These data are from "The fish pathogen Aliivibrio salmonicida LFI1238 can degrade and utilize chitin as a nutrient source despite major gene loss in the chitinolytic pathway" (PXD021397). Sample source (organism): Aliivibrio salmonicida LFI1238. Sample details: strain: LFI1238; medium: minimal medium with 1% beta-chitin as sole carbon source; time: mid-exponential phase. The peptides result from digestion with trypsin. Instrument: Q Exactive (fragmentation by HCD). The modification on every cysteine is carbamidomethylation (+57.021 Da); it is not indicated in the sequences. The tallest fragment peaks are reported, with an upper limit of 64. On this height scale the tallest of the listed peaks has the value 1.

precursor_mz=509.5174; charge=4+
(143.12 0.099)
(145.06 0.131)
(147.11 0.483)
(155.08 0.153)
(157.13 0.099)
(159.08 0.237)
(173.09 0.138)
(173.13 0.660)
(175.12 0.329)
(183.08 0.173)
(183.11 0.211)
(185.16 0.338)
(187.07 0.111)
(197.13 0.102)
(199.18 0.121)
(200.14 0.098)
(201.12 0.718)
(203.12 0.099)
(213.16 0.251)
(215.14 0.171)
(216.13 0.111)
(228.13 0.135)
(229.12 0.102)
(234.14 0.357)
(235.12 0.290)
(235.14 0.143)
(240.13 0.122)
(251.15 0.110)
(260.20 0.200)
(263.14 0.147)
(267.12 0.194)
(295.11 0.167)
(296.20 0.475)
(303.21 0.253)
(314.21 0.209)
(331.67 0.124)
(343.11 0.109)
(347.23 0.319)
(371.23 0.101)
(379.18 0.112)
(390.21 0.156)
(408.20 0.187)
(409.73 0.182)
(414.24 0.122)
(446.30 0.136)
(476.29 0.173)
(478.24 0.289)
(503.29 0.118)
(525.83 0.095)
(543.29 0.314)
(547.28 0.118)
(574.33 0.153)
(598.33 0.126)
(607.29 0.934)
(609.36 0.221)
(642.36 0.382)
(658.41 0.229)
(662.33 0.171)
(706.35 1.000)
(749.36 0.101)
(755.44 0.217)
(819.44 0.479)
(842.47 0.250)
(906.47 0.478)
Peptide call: GSINPHTKFESEVYVLSK - probable
Modified residues: none
Formula: C92H143N23O29
Calculated monoisotopic mass: 2034.0422 Da
Error: -0.8 ppm
Matched intensity: 14%
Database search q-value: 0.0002
From protein: Elongation factor Tu (tuf, B6ENS0)
Location: 297-314
Protein's organism: Aliivibrio salmonicida
Precursor neutral mass: 2034.040 Da
Annotated peaks: y1 = 147.11 | y2 = 234.14 | y3 = 347.23 | y5 = 609.36 | y4-NH3^2 = 215.14 | y4 = 446.30 | b2 = 145.06 | b3-H2O = 240.13 | y2-H2O = 216.13
Likely interfering peptide: ISIVEVM(ox)GR (2+, m/z 510.28): y1 = 175.12 | b2 = 201.12 | b3 = 314.21 | y3 = 379.18 | y4 = 478.24 | y5 = 607.29 | y6 = 706.35 | y7 = 819.44 | y8 = 906.47